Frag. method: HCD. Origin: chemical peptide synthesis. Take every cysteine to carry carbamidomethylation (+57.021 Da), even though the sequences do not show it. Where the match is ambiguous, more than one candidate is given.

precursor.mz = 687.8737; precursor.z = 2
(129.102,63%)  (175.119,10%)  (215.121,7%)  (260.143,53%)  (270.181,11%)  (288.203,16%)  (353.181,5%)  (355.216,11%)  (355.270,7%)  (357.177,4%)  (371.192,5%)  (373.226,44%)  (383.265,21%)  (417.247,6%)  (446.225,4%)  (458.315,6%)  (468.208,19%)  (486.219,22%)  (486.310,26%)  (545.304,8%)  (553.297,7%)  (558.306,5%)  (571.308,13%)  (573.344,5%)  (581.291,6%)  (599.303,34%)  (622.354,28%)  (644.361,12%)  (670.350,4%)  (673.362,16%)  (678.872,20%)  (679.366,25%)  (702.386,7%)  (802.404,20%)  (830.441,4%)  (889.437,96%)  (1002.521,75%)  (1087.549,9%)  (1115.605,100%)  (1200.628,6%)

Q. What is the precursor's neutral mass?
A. 1373.733 Da; that is (m/z − 1.00728) times 2.

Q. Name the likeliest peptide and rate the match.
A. MKLLSEQQELR
Estimated probability: 99%

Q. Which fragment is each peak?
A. 175.119 y1; 260.143 b2; 288.203 y2; 353.181 internal QEL-18; 355.216 b3-18; 355.270 internal KLL; 371.192 internal QEL; 373.226 b3; 417.247 y3; 458.315 a4; 486.310 b4; 545.304 y4; 558.306 y9^2; 573.344 b5; 622.354 y10^2; 673.362 y5; 678.872 p-18^2; 679.366 p-17^2; 702.386 b6; 802.404 y6; 830.441 b7; 889.437 y7; 1002.521 y8; 1087.549 b9; 1115.605 y9; 1200.628 b10

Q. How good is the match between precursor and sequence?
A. The calculated m/z comes out at 687.8741, for an error of -0.6 ppm.

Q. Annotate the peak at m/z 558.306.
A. That's y9^2 at m/z 558.306, in other words the last 9 residues (LLSEQQELR), charge 2+.

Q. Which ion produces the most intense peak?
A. Assignment for m/z 1115.605: y9, i.e. the last 9 residues (LLSEQQELR), charge 1+.

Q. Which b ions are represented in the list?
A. b2, b3, b4, b5, b6, b7, b9 and b10.